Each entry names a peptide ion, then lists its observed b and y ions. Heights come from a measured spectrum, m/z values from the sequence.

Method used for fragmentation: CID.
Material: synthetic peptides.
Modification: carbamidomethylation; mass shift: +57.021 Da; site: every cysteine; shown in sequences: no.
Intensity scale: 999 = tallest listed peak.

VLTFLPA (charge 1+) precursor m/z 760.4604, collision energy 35
{300.19, 10} (y3); {447.26, 20} (y4); {461.28, 130} (b4); {574.36, 999} (b5); {671.41, 20} (b6)

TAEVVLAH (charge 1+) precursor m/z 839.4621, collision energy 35
{302.13, 78} (b3); {340.20, 375} (y3); {401.20, 265} (b4); {439.27, 297} (y4); {500.27, 375} (b5); {538.33, 250} (y5); {613.36, 702} (b6); {667.38, 156} (y6)
{684.39, 999} (b7)

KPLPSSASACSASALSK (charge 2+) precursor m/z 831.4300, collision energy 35
{339.24, 150} (b3); {347.23, 80} (y3); {412.20, 20} (y8^2); {418.27, 90} (y4); {420.23, 20} (b9^2); {436.29, 20} (b4); {447.72, 10} (y9^2); {500.25, 40} (b10^2)
{505.30, 100} (y5); {523.32, 30} (b5); {526.76, 30} (y11^2); {543.77, 40} (b11^2); {570.27, 40} (y12^2); {576.34, 50} (y6); {579.28, 30} (b12^2); {610.36, 50} (b6)
{613.79, 90} (y13^2); {622.80, 40} (b13^2); {658.32, 90} (b14^2); {662.31, 430} (y14^2); {663.37, 150} (y7); {681.39, 100} (b7); {714.86, 60} (b15^2); {718.86, 220} (y15^2)
{758.38, 170} (b16^2); {767.38, 659} (y16^2); {768.43, 420} (b8); {823.40, 739} (y8); {839.46, 30} (b9); {894.43, 90} (y9); {981.47, 200} (y10); {999.49, 50} (b10)
{1052.50, 80} (y11); {1086.52, 40} (b11); {1139.54, 110} (y12); {1157.56, 120} (b12); {1226.57, 60} (y13); {1244.59, 70} (b13); {1315.63, 160} (b14); {1323.62, 999} (y14)
{1428.72, 240} (b15); {1436.70, 170} (y15); {1515.75, 90} (b16); {1533.76, 100} (y16)

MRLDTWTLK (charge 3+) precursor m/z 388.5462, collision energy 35
{147.11, 70} (y1); {181.13, 10} (y3^2); {201.12, 40} (b3^2); {258.63, 50} (b4^2); {260.20, 90} (y2); {274.17, 130} (y4^2); {288.15, 70} (b2); {309.16, 120} (b5^2)
{324.69, 80} (y5^2); {361.24, 480} (y3); {382.20, 999} (y6^2); {401.23, 10} (b3); {402.20, 190} (b6^2); {438.74, 40} (y7^2); {452.72, 70} (b7^2); {509.26, 260} (b8^2)
{516.26, 220} (b4); {547.32, 210} (y4); {617.31, 130} (b5); {648.37, 40} (y5)

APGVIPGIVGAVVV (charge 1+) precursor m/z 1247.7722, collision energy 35
{438.27, 40} (b5); {592.35, 30} (b7); {705.43, 120} (b8); {804.50, 250} (b9); {810.51, 729} (y9); {861.52, 80} (b10); {923.59, 90} (y10); {932.56, 250} (b11)
{1031.62, 999} (b12); {1079.68, 40} (y12); {1130.69, 899} (b13); {1176.74, 20} (y13)

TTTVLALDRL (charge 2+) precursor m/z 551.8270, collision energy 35
{203.10, 90} (b2); {288.20, 70} (y2); {304.15, 20} (b3); {400.26, 10} (y7^2); {403.22, 430} (b4); {450.78, 110} (y8^2); {486.28, 999} (b9^2); {501.30, 10} (y9^2)
{516.30, 689} (b5); {587.34, 749} (b6); {700.42, 639} (b7); {799.50, 120} (y7); {815.45, 50} (b8); {900.55, 290} (y8); {971.55, 180} (b9)

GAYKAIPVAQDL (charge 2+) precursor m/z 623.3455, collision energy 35
{247.13, 40} (y2); {292.13, 10} (b3); {375.19, 40} (y3); {420.22, 20} (b4); {436.26, 20} (b9^2); {446.22, 80} (y4); {491.26, 50} (b5); {500.28, 60} (b10^2)
{545.29, 10} (y5); {557.80, 90} (b11^2); {559.32, 30} (y10^2); {604.35, 909} (b6); {642.35, 999} (y6); {701.40, 20} (b7); {755.43, 50} (y7); {800.47, 200} (b8)
{826.47, 30} (y8); {871.50, 120} (b9); {999.56, 120} (b10); {1114.59, 20} (b11)

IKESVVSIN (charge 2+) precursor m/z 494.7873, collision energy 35
{242.19, 90} (b2); {246.14, 110} (y2); {333.18, 420} (y3); {371.23, 40} (b3); {372.22, 20} (b7^2); {428.76, 50} (b8^2); {432.25, 480} (y4); {438.25, 20} (y8^2)
{458.26, 70} (b4); {531.31, 60} (y5); {557.33, 509} (b5); {618.35, 20} (y6); {656.40, 999} (b6); {743.43, 160} (b7); {747.39, 140} (y7); {856.51, 579} (b8)
{875.48, 30} (y8)

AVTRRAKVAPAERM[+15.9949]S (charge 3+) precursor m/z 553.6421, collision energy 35
{477.30, 500} (b9^2); {625.87, 999} (b12^2); {706.32, 500} (y6)

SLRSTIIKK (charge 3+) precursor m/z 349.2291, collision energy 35
{147.11, 100} (y1); {179.12, 10} (b3^2); {194.65, 120} (y3^2); {201.12, 50} (b2); {251.19, 130} (y4^2); {273.16, 110} (b5^2); {275.21, 160} (y2); {301.72, 20} (y5^2)
{329.70, 100} (b6^2); {357.22, 70} (b3); {386.24, 20} (b7^2); {388.29, 999} (y3); {423.28, 569} (y7^2); {444.26, 50} (b4); {450.29, 30} (b8^2); {479.82, 180} (y8^2)
{501.38, 250} (y4); {545.30, 490} (b5); {658.39, 140} (b6); {771.47, 40} (b7)

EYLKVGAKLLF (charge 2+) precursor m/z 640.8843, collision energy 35
{279.17, 200} (y2); {293.11, 166} (b2); {392.25, 67} (y3); {406.20, 133} (b3); {438.29, 100} (y8^2); {494.83, 233} (y9^2); {501.80, 133} (b9^2); {520.35, 67} (y4)
{534.29, 100} (b4); {558.34, 999} (b10^2); {576.36, 266} (y10^2); {591.39, 200} (y5); {633.36, 200} (b5); {648.41, 233} (y6); {690.38, 67} (b6); {747.48, 366} (y7)
{761.42, 67} (b7); {875.57, 266} (y8); {889.51, 133} (b8); {988.66, 100} (y9); {1002.60, 233} (b9); {1115.68, 133} (b10)

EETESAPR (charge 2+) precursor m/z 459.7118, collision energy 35
{175.12, 50} (y1); {259.09, 60} (b2); {272.17, 999} (y2); {280.15, 10} (y5^2); {330.67, 350} (y6^2); {343.21, 460} (y3); {360.14, 20} (b3); {395.19, 20} (y7^2)
{430.24, 749} (y4); {489.18, 30} (b4); {559.28, 250} (y5); {576.21, 20} (b5); {647.25, 10} (b6); {660.33, 150} (y6)

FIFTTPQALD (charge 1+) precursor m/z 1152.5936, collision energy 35
{543.28, 999} (y5); {610.32, 50} (b5); {644.33, 120} (y6); {745.37, 120} (y7); {835.43, 40} (b7); {892.44, 320} (y8); {906.47, 280} (b8); {1019.56, 599} (b9)